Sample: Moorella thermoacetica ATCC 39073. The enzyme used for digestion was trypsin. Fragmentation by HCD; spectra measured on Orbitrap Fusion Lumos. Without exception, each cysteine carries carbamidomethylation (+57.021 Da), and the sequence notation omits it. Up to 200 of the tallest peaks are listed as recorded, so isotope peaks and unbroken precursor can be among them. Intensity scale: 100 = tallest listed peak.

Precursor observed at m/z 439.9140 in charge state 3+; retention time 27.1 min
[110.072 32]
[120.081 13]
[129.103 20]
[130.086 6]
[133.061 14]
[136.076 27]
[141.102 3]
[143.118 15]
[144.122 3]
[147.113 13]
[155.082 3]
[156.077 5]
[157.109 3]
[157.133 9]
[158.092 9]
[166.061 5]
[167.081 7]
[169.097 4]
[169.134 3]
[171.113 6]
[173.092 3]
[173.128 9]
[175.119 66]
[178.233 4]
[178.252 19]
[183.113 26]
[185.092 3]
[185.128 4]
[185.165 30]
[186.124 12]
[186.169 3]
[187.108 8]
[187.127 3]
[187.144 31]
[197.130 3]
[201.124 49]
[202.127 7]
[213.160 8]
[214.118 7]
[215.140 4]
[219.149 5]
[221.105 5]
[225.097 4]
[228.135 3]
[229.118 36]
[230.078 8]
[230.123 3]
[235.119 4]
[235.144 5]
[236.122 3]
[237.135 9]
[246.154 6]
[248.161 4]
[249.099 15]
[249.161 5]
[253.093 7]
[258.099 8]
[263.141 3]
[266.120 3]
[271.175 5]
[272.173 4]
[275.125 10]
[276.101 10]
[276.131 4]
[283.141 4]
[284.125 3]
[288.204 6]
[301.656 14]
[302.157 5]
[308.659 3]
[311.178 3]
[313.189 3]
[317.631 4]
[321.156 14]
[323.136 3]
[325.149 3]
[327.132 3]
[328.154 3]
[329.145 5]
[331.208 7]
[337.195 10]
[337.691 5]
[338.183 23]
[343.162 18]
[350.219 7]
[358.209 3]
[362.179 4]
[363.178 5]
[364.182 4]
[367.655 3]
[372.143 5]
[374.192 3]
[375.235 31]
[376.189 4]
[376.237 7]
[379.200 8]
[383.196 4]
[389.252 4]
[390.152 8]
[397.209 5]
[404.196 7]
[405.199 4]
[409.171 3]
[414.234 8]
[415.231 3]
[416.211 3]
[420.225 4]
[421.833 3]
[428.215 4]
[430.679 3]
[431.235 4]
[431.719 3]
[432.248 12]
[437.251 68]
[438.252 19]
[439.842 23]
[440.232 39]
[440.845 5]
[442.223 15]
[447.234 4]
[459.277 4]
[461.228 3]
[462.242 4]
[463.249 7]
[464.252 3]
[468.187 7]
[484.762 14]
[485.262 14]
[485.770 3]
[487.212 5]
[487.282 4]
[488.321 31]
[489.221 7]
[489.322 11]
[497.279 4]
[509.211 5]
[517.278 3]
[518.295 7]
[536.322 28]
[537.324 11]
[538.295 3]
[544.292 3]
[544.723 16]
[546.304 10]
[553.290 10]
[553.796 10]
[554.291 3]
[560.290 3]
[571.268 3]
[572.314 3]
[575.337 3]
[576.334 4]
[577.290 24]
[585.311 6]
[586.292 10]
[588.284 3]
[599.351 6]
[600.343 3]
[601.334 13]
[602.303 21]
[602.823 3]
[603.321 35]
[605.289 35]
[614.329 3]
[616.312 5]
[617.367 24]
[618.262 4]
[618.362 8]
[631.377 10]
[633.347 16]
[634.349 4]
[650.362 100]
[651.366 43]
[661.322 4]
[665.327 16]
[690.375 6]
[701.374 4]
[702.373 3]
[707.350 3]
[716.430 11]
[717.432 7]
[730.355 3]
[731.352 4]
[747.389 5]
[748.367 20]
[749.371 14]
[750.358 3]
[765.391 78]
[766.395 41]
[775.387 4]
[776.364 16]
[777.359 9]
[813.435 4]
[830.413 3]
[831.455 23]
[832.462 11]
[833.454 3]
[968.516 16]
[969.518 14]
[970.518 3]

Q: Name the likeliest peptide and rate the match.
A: LVHHDVELSLR - 0.99

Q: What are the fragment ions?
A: 110.072 is imm H | 157.109 is y1-H2O | 158.092 is y1-NH3 | 175.119 is y1 | 185.165 is a2 | 186.169 is a2 iso1 | 213.160 is b2 | 271.175 is y2-NH3 | 288.204 is y2 | 301.656 is b5^2 | 302.157 is b5^2 iso1 | 350.219 is b3 | 358.209 is y3-NH3 | 374.192 is internal VHH | 375.235 is y3 | 376.237 is y3 iso1 | 390.152 is internal HHD | 463.249 is b8-H2O^2 | 484.762 is y8^2 | 485.262 is y8^2 iso1 | 487.282 is b4 | 488.321 is y4 | 489.221 is internal VHHD | 489.322 is y4 iso1 | 544.292 is y9-H2O^2 | 553.290 is y9^2 | 553.796 is y9^2 iso1 | 572.314 is b10^2 | 599.351 is y5-H2O | 602.303 is b5 | 602.823 is y10^2 | 617.367 is y5 | 701.374 is b6 | 702.373 is b6 iso1 | 716.430 is y6 | 717.432 is y6 iso1 | 830.413 is b7 | 831.455 is y7 | 832.462 is y7 iso1 | 968.516 is y8 | 969.518 is y8 iso1 | 970.518 is y8 iso2
Another precursor seems to contribute: LDNVVYR, charge 2, m/z 439.74; its peaks: 229.118 is b2 | 338.183 is y2 | 343.162 is b3 | 437.251 is y3 | 536.322 is y4 | 650.362 is y5 | 765.391 is y6